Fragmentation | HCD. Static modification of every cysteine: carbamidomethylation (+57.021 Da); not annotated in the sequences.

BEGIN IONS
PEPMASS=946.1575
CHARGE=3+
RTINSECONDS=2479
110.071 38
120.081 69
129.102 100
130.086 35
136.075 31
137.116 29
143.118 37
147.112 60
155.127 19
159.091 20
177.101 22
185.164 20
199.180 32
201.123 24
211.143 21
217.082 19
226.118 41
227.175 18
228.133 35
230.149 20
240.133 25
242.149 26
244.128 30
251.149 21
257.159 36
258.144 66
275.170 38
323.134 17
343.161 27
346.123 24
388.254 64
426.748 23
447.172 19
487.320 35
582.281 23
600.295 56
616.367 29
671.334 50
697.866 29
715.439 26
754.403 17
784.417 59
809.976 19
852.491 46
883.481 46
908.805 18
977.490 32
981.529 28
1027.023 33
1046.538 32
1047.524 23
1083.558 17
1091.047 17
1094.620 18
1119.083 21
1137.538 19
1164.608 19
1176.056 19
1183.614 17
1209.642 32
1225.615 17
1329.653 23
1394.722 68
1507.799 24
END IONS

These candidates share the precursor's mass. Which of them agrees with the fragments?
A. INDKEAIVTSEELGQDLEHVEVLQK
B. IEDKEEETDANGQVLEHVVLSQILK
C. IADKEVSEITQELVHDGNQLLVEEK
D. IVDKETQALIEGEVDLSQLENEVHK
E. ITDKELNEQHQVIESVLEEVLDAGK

A (INDKEAIVTSEELGQDLEHVEVLQK). Matching b and y ions: 27 for A, 1 for B, 3 for C, 2 for D and 3 for E.

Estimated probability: 0.99
Labelled peaks: 147.112 is y(1), 275.170 is y(2), 388.254 is y(3), 487.320 is y(4), 616.367 is y(5), 715.439 is y(6), 852.491 is y(7), 426.748 is y(7)^2, 981.529 is y(8), 1094.620 is y(9), 1209.642 is y(10), 1394.722 is y(12), 697.866 is y(12)^2, 1507.799 is y(13), 754.403 is y(13)^2, 977.490 is y(17)^2, 1027.023 is y(18)^2, 1083.558 is y(19)^2, 1119.083 is y(20)^2, 1183.614 is y(21)^2, 228.133 is b(2), 343.161 is b(3), 600.295 is b(5), 671.334 is b(6), 784.417 is b(7), 883.481 is b(8), 1329.653 is b(12), 129.102 is y(1)-18, 130.086 is y(1)-17, 257.159 is y(2)-18, 258.144 is y(2)-17, 582.281 is b(5)-18, 201.123 is int VT, 217.082 is int SE, 242.149 is int LQ, 244.128 is int DK, 346.123 is int SEE, 447.172 is int TSEE, 110.071 is H immonium